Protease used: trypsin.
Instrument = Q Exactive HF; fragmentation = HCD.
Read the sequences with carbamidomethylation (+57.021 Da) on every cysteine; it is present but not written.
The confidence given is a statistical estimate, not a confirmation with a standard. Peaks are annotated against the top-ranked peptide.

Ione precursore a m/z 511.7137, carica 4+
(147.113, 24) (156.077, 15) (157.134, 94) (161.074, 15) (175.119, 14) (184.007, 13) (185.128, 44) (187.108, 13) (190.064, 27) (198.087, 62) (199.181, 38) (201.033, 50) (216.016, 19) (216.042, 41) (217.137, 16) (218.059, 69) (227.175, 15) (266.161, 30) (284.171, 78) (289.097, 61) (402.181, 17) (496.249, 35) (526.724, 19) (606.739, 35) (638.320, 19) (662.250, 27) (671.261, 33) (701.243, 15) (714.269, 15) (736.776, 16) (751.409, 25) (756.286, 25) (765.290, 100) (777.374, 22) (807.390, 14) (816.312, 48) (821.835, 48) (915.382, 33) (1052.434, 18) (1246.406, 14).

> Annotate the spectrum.
- 147.113: y1
- 284.171: y2
- 496.249: y4
- 816.312: y6
- 915.382: y7
- 1052.434: y8
- 526.724: y8^2+
- 606.739: y9^2+
- 671.261: y10^2+
- 736.776: y11^2+
- 765.290: y12^2+
- 821.835: y13^2+
- 218.059: b2
- 289.097: b3
- 402.181: b4
- 266.161: y2-18
- 662.250: y10-18^2+
- 756.286: y12-18^2+
- 190.064: a2
- 157.134: internal AL-28
- 185.128: internal AL
- 199.181: internal LL-28
- 227.175: internal LL

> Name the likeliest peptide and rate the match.
GCALLGMECHVCCPDHK
How sure: near certain

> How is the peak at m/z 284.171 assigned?
That's y2 at m/z 284.171, in other words the last 2 residues (HK), charge 1+.

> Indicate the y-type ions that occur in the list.
y1, y2, y4, y6, y7, y8, y9, y10, y11, y12 and y13.